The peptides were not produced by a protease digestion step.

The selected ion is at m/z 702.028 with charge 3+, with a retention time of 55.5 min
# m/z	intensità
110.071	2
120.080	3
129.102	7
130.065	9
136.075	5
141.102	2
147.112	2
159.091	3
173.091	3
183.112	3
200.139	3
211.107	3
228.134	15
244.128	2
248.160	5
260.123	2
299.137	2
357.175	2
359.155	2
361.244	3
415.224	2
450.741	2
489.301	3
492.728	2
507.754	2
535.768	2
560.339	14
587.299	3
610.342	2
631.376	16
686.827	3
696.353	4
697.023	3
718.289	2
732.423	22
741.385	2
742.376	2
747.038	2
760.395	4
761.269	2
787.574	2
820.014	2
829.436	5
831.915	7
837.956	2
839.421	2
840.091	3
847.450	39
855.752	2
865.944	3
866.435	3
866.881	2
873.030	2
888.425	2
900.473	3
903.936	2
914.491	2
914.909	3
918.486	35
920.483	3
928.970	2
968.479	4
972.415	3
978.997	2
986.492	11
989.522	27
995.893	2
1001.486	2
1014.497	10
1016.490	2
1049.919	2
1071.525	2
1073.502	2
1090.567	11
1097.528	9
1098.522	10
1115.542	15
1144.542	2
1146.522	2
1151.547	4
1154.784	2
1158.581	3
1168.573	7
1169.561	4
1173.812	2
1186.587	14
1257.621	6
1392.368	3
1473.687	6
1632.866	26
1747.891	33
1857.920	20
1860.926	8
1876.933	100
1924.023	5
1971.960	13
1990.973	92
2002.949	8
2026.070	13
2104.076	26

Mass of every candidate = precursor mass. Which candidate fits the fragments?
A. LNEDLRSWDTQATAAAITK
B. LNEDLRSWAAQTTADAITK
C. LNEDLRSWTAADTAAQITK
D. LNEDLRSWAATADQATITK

The answer is C. The matched b and y ions number 15 for A, 15 for B, 26 for C and 17 for D.

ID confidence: almost certain, 99%
Peaks accounted for: 129.102 = y1-H2O | 147.112 = y1 | 159.091 = W immonium | 173.091 = int(TA) | 200.139 = a2 | 211.107 = b2-NH3 | 228.134 = b2 | 244.128 = int(TAA) | 248.160 = y2 | 357.175 = b3 | 359.155 = int(TAAD) | 361.244 = y3 | 415.224 = y8-H2O(2+) | 450.741 = y9-H2O(2+) | 489.301 = y4 | 507.754 = b8(2+) | 560.339 = y5 | 631.376 = y6 | 686.827 = b12(2+) | 696.353 = precursor-NH3(3+) | 732.423 = y7 | 741.385 = b6 | 760.395 = y14(2+) | 829.436 = y8-H2O | 847.450 = y8 | 865.944 = y16-NH3(2+) | 900.473 = y9-H2O | 918.486 = y9 | 989.522 = y10 | 1014.497 = b8 | 1090.567 = y11 | 1097.528 = b9-H2O | 1098.522 = b9-NH3 | 1115.542 = b9 | 1158.581 = a10 | 1168.573 = b10-H2O | 1169.561 = b10-NH3 | 1186.587 = b10 | 1257.621 = b11 | 1473.687 = b13 | 1632.866 = y15 | 1747.891 = y16 | 1876.933 = y17 | 1990.973 = y18